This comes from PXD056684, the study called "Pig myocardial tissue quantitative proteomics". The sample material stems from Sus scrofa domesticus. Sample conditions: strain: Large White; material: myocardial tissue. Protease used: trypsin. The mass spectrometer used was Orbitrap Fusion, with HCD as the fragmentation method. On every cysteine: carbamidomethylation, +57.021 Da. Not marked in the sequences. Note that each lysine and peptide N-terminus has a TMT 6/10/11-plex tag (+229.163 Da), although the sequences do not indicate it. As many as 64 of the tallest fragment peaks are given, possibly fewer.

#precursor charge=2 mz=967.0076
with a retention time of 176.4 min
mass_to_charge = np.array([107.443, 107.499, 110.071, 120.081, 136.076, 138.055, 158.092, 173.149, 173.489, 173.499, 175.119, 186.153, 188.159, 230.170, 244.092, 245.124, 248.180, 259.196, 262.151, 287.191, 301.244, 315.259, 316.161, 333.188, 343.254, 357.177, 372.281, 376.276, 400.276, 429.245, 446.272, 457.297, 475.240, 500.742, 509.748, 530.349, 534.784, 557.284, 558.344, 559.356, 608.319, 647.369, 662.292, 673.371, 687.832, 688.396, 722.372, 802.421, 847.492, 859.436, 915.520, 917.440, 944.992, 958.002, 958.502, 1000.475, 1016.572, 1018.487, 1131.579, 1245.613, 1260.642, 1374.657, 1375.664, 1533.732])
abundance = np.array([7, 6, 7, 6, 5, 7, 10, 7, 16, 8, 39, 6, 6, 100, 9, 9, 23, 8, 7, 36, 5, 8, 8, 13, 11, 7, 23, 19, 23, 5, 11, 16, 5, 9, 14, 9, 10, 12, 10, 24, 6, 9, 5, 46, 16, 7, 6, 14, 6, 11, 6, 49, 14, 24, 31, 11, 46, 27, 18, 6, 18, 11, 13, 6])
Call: GLGTDEDTLNEILASR [99%]
Elemental formula: C78[13C]4H138N21[15N]O31 | Mass error: +0.2 ppm | Intensity explained: 72% | Backbone bonds with an ion: 15 of 15 | Measured neutral mass: 1932.001 Da | Order not shown by the fragments: none
What each peak is: 158.092 (y1-NH3) | 175.119 (y1) | 230.170 (cleaved tag) | 244.092 (int(NE)) | 245.124 (y2-NH3) | 259.196 (a1) | 262.151 (y2) | 287.191 (b1) | 316.161 (y3-NH3) | 333.188 (y3) | 357.177 (int(LNE)) | 372.281 (a2) | 400.276 (b2) | 429.245 (y4-NH3) | 446.272 (y4) | 457.297 (b3) | 530.349 (a4) | 558.344 (b4) | 559.356 (y5) | 673.371 (b5) | 688.396 (y6) | 802.421 (b6) | 915.520 (y8) | 917.440 (b7) | 958.002 (precursor-H2O^2) | 958.502 (precursor-NH3^2) | 1000.475 (b8-H2O) | 1016.572 (y9) | 1018.487 (b8) | 1131.579 (b9) | 1245.613 (b10) | 1260.642 (y11) | 1374.657 (b11) | 1375.664 (y12) | 1533.732 (y14)